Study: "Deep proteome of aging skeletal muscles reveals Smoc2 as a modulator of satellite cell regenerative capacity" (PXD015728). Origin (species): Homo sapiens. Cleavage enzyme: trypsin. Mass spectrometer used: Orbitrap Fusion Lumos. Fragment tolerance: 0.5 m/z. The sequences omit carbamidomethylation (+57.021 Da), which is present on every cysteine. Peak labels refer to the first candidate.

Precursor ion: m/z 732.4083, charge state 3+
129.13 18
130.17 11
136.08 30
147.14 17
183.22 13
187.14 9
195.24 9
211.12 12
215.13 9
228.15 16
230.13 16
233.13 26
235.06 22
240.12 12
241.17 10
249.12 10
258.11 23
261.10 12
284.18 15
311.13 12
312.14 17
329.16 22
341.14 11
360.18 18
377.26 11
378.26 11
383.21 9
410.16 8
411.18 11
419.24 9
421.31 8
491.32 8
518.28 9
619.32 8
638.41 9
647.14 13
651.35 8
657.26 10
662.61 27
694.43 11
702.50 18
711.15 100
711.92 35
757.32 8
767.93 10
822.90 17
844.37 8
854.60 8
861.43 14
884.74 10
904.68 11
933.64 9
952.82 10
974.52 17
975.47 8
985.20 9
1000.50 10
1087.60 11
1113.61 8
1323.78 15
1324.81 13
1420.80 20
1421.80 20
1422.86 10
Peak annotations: [(147.14, "y1"), (284.18, "y2"), (421.31, "y3"), (211.12, "y3^2"), (518.28, "y4"), (1000.50, "y8"), (1113.61, "y9"), (1323.78, "y11"), (662.61, "y11^2"), (1420.80, "y12"), (711.15, "y12^2"), (767.93, "y13^2"), (884.74, "y15^2"), (258.11, "b2"), (329.16, "b3"), (129.13, "y1-18"), (240.12, "b2-18"), (311.13, "b3-18"), (312.14, "b3-17"), (410.16, "b4-18"), (411.18, "b4-17"), (757.32, "b7-18"), (854.60, "b8-18"), (230.13, "a2"), (1324.81, "y11 isotope"), (1421.80, "y12 isotope")]
Top candidate: QEAVSM[+15.9949]IPPLLLNVRPHHK
P(correct): 99%
Modified residues: oxidation on M6; Elemental formula: C98H163N29O26S; Precursor error: -0.6 ppm; Intensity explained: 48%; Protein match: RNA cytosine C(5)-methyltransferase NSUN2 (NSUN2, Q08J23); Taxon: Homo sapiens; Stretches of unproven order: Q1-E2, S5-M6, P9-L10, L12-R15